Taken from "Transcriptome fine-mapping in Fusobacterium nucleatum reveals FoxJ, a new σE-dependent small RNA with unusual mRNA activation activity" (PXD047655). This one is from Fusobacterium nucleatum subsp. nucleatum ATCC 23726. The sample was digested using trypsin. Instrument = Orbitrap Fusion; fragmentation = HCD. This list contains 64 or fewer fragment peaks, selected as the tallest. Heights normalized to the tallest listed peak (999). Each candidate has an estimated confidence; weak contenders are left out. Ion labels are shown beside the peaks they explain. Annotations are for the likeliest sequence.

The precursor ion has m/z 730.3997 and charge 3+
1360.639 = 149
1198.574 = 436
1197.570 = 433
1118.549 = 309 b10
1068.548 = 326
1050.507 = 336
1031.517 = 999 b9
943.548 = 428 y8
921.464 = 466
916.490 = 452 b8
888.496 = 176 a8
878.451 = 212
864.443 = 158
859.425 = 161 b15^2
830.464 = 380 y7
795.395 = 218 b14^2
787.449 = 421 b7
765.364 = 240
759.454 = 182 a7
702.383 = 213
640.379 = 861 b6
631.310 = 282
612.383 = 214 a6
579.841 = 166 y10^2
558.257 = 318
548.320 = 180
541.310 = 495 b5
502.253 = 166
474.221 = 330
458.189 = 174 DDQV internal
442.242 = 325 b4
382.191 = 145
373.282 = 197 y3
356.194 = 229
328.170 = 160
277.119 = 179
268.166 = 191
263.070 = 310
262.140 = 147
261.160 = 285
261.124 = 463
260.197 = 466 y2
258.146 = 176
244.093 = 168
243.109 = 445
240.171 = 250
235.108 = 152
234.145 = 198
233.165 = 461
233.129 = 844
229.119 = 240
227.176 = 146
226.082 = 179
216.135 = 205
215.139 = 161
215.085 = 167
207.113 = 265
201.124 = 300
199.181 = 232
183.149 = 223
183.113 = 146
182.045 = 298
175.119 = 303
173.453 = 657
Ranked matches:
1) LRGDVVFEN[Deamidated]SKIDDQVLLK	very strong
Elemental formula: C97H161N25O32
Precursor error: +1.5 ppm
Share of listed intensity explained: 35%
From protein: Glutamate--tRNA ligase (gltX, Q8RDZ8)
Position in protein: 175-193
Observed mass: 2188.177 Da